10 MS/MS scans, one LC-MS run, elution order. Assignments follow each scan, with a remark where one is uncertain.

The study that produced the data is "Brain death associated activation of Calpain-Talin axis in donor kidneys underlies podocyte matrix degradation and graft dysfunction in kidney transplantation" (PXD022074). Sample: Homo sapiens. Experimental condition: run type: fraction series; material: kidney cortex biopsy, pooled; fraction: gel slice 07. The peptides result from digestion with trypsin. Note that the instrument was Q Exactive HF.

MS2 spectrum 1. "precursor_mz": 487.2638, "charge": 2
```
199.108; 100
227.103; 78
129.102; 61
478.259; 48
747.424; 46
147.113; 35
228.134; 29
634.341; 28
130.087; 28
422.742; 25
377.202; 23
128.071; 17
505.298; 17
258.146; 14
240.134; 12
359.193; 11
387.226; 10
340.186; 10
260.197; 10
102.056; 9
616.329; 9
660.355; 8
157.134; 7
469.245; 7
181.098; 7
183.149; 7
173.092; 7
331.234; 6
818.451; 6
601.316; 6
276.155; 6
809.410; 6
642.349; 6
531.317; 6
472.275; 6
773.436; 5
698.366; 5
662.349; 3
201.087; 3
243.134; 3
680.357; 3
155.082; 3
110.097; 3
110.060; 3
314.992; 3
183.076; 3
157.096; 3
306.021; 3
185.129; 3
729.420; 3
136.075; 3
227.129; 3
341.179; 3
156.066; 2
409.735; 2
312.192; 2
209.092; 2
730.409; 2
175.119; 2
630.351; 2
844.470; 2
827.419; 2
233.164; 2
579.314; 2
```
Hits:
* (+26.02)-EALEKTEK (confidence 90%)
Ions assigned:
102.056 imm(E)
128.071 a1
129.102 y1-18
130.087 y1-17
147.113 y1
156.066 b1
157.134 AL-28 internal
185.129 AL internal
199.108 a2
209.092 b2-18
227.103 b2
243.134 LE internal
258.146 y2-18
276.155 y2
312.192 a3
340.186 b3
341.179 b6-17(2+)
359.193 y3-18
377.202 y3
409.735 y7(2+)
472.275 LEKT internal
478.259 precursor-18(2+)
505.298 y4
579.314 b5-18
616.329 y5-18
634.341 y5
680.357 b6-18
698.366 b6
729.420 y6-18
747.424 y6
809.410 b7-18
827.419 b7

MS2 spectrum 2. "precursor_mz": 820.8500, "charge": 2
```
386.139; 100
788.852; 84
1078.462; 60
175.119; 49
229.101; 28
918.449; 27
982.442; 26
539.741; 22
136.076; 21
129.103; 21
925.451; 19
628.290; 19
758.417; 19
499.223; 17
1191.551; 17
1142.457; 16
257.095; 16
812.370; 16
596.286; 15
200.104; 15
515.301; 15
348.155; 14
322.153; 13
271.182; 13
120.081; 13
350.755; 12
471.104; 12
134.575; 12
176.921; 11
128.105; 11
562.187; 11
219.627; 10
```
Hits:
* C(+39.99)IELC(+57.02)C(+57.02)GSVKEM(+15.99)R (confidence 75%)
Ions assigned:
175.119 y1
229.101 a2
257.095 b2
322.153 y2
386.139 b3
499.223 b4
596.286 y10-64(2+)
628.290 y10(2+)
758.417 y7-64
788.852 precursor-64(2+)
918.449 y8-64
982.442 y8
1142.457 y9

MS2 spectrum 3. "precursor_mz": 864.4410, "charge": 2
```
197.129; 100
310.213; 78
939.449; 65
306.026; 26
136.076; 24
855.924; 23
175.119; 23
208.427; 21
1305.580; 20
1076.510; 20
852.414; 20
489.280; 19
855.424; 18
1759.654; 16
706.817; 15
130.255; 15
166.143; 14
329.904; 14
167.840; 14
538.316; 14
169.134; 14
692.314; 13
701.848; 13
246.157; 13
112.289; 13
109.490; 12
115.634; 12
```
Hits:
* (+26.02)-LGLLDNHSSEFNVTR (confidence 90%)
Ions assigned:
169.134 a2
175.119 y1
197.129 b2
310.213 b3
489.280 y4
538.316 b5
852.414 y7
855.424 precursor-18(2+)
855.924 precursor-17(2+)
939.449 y8
1076.510 y9
1305.580 y11

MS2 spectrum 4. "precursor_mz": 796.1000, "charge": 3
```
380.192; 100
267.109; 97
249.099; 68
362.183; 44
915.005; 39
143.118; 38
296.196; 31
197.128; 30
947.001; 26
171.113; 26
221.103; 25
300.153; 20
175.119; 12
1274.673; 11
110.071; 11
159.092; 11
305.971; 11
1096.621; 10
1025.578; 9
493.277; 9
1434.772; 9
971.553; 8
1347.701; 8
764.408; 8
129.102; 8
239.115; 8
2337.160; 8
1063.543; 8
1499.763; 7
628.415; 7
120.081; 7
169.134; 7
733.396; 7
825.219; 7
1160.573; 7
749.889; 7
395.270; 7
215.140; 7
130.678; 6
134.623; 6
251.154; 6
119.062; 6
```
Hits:
* EHIIPVVVSHNAQM(+15.99)WQLLVR with an M+1 precursor (confidence 90%)
Ions assigned:
110.071 imm(H)
159.092 imm(W)
169.134 PV-28 internal
175.119 y1
197.128 PV internal
239.115 a2
249.099 b2-18
267.109 b2
296.196 PVV internal
362.183 b3-18
380.192 b3
493.277 b4
628.415 y5
749.889 y12(2+)
947.001 y16(2+)
1096.621 y9-64
1274.673 y10
1434.772 y12-64

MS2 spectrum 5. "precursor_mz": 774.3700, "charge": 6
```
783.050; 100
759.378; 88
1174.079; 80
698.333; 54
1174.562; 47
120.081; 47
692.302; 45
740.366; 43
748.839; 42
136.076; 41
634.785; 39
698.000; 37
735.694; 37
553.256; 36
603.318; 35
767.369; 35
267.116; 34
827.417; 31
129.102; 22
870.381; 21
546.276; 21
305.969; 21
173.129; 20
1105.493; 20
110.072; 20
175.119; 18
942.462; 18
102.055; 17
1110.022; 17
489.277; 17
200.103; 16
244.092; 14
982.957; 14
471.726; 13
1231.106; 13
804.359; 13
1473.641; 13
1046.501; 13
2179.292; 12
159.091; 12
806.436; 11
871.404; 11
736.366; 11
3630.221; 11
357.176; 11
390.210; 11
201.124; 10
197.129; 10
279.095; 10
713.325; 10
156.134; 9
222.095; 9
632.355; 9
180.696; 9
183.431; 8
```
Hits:
* KHEAFESDLAAHQ(+0.98)DRVEQIAAIAQELNELDYYDSHNVNTR (confidence 60%)
Ions assigned:
102.055 imm(E)
110.072 imm(H)
120.081 imm(F)
136.076 imm(Y)
175.119 y1
200.103 AQ internal
244.092 NE internal
279.095 DY internal
357.176 VEQ internal
390.210 y3
471.726 y8(2+)
489.277 y4
553.256 y9(2+)
603.318 y5
634.785 y10(2+)
692.302 y11(2+)
698.333 b18(3+)
748.839 y12(2+)
804.359 y13-18(2+)
827.417 y7
870.381 y14(2+)
982.957 b17(2+)
1105.493 y9
1174.562 b21(2+)
1231.106 b22(2+)

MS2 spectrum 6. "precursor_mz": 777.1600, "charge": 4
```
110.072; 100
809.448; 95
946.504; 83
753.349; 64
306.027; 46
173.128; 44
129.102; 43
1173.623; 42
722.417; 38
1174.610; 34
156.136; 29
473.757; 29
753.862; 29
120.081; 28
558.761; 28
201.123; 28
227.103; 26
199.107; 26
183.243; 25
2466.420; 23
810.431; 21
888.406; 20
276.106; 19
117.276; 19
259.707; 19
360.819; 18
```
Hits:
* LSPETSLHEAHNLFELLNLHSLFVTSR with an M+1 precursor (confidence 45%)
* LSPETSLHEAHN(+0.98)LFELLNLHSLFVTSR (confidence 10%)
* LSPETSLHEAHNLFELLN(+0.98)LHSLFVTSR (confidence 5%)
Deamidation and a 13C precursor both add about 1 Da.
Ions assigned under the best match:
110.072 imm(H)
120.081 imm(F)
173.128 a2
199.107 PE-28 internal
201.123 b2
227.103 PE internal
473.757 y8(2+)
722.417 y6
809.448 y7
946.504 y8
1173.623 y10

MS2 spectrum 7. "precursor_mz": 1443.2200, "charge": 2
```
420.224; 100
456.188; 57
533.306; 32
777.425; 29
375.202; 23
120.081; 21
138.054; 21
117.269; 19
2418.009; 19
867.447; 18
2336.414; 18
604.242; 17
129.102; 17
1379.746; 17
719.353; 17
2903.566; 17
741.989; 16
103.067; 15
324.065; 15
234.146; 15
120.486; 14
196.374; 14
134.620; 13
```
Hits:
* FVQC(+57.02)LAFLGN(+0.98)GDVLTGDSGGVMLIWSK (confidence 35%)
* FVQC(+57.02)LAFLGNGDVLTGDSGGVMLIWSK with an M+1 precursor (confidence 20%)
Deamidation and a 13C precursor both add about 1 Da.
Ions assigned under the best match:
120.081 imm(F)
129.102 y1-18
234.146 y2
375.202 b3
420.224 y3
533.306 y4
719.353 b6
777.425 y6

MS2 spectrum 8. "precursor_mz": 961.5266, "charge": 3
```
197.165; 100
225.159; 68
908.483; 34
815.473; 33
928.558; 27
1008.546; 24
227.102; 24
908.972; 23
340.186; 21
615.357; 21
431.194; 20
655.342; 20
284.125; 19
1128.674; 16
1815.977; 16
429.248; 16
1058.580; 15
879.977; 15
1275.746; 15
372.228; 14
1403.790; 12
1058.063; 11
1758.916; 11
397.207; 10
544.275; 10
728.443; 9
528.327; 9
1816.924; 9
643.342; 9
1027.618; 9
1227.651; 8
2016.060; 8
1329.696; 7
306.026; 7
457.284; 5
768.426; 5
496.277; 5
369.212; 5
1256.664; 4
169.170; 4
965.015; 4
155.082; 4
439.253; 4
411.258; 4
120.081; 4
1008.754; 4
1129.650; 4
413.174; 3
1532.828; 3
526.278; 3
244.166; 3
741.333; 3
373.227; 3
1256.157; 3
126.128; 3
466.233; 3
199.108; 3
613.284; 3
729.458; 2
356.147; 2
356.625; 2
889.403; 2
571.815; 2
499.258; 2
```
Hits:
* (+26.02)-VVFGPELVSLGPEEQFTVLSLSAGRPK (confidence 90%)
Ions assigned:
120.081 imm(F)
155.082 GP internal
197.165 a2
199.108 PE-28 internal
225.159 b2
227.102 PE internal
244.166 y2
284.125 GPE internal
340.186 PEL internal
356.147 PEE internal
372.228 b3
397.207 GPEL internal
429.248 b4
431.194 FGPE internal
439.253 PELV internal
457.284 y4
528.327 y5
615.357 y6
655.342 b6
728.443 y7
768.426 b7
815.473 y8
879.977 y16(2+)
908.483 y17(2+)
928.558 y9
965.015 y18(2+)
1008.546 y19(2+)
1027.618 y10
1058.063 y20(2+)
1128.674 y11
1227.651 y23(2+)
1256.157 y24(2+)
1256.664 y24(2+) 13C
1275.746 y12
1329.696 y25(2+)
1403.790 y13
1532.828 y14
1758.916 y16
1815.977 y17
2016.060 y19

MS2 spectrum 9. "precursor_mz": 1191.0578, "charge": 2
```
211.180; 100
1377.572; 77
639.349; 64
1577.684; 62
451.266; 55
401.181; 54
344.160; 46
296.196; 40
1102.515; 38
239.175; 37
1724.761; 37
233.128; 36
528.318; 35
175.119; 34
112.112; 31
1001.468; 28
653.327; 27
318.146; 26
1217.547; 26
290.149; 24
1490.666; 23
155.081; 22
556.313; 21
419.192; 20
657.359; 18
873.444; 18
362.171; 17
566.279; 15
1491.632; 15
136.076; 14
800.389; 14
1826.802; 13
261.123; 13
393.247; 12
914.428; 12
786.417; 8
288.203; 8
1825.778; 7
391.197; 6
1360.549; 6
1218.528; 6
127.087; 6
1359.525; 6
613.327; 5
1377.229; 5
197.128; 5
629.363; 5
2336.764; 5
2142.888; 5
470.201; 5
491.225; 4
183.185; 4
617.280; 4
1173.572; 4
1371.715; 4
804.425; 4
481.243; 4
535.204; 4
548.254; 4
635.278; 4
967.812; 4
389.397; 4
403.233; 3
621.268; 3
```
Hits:
* (+26.02)-VLGPYTFSIC(+57.02)DTSNFSDYIR (confidence 90%)
Ions assigned:
127.087 GP-28 internal
136.076 imm(Y)
155.081 GP internal
175.119 y1
211.180 a2
233.128 PY-28 internal
239.175 b2
261.123 PY internal
288.203 y2
296.196 b3
318.146 GPY internal
344.160 PYT-18 internal
362.171 PYT internal
393.247 b4
419.192 GPYT internal
451.266 y3
528.318 a5
556.313 b5
629.363 a6
639.349 b6-18
653.327 y5
657.359 b6
786.417 b7-18
800.389 y6
804.425 b7
873.444 b8-18
914.428 y7
1001.468 y8
1102.515 y9
1217.547 y10
1360.549 y11-17
1377.572 y11
1490.666 y12
1577.684 y13
1724.761 y14

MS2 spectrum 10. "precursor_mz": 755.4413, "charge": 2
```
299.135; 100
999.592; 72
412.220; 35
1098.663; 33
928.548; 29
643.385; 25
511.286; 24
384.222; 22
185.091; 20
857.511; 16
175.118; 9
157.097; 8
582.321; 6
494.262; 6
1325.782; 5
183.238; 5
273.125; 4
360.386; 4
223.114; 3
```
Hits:
* (+26.02)-SANLVAATLGAILNR (confidence 85%)
Ions assigned:
157.097 a2
175.118 y1
185.091 b2
299.135 b3
384.222 a4
412.220 b4
494.262 b5-17
511.286 b5
582.321 b6
643.385 y6
857.511 y8
928.548 y9
999.592 y10
1098.663 y11
1325.782 y13